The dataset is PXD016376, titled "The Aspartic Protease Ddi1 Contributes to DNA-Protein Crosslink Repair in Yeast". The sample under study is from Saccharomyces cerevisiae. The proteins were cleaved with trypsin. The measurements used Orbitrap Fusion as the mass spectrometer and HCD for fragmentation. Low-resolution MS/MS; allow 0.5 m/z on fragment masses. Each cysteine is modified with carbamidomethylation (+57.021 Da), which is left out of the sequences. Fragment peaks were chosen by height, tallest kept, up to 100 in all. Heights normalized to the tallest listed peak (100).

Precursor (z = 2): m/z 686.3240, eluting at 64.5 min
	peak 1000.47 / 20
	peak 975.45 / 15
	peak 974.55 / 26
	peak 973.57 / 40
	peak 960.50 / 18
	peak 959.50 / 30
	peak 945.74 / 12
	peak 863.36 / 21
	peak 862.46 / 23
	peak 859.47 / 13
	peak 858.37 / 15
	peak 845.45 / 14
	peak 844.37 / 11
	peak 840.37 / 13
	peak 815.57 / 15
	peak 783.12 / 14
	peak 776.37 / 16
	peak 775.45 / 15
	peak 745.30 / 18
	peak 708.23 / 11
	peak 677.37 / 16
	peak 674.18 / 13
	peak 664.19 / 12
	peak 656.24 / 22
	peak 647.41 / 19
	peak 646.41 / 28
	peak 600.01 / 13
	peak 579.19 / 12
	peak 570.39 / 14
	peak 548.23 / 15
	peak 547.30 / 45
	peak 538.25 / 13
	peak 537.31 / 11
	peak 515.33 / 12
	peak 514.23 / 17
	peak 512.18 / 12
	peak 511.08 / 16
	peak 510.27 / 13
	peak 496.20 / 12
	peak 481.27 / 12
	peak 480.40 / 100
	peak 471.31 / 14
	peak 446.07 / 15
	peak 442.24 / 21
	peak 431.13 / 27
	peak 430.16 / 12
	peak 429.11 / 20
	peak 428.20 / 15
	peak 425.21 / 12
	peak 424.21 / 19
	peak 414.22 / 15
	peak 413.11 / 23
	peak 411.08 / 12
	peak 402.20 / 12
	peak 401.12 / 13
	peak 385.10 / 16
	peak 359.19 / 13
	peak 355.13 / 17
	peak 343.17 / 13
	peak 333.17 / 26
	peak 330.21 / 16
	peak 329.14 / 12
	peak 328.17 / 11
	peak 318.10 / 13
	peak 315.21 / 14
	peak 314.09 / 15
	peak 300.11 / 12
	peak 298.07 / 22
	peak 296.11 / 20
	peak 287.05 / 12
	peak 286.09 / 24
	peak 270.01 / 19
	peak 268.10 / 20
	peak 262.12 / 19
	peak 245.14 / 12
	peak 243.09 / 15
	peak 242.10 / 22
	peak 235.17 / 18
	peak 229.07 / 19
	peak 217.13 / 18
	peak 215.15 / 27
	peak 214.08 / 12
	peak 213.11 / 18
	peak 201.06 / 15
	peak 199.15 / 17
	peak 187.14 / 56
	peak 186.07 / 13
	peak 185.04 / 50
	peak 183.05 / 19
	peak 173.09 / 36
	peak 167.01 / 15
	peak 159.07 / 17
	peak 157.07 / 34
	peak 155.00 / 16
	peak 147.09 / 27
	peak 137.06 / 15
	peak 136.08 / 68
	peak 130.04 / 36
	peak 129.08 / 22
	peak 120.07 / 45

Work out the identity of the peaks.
[(147.09, "y1 +K"), (262.12, "y2 +D"), (333.17, "y3 +A"), (547.30, "y5 +TL"), (646.41, "y6 +V"), (775.45, "y7 +E"), (862.46, "y8 +S"), (959.50, "y9 +P"), (480.40, "y9 2+"), (298.07, "b2 +(pyro)-QW"), (413.11, "b3 +D"), (510.27, "b4 +P"), (129.08, "y1-H2O"), (130.04, "y1-NH3"), (245.14, "y2-NH3"), (428.20, "y4-H2O"), (845.45, "y8-NH3"), (579.19, "b5-H2O"), (708.23, "b6-H2O"), (385.10, "a3"), (677.37, "parent-H2O 2+"), (159.07, "immonium W"), (548.23, "y5 iso1"), (960.50, "y9 iso1")]

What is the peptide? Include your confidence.
(pyro)-QWDPSEVTLADK, high

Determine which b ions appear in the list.
b2, b3 and b4.

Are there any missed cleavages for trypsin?
Zero.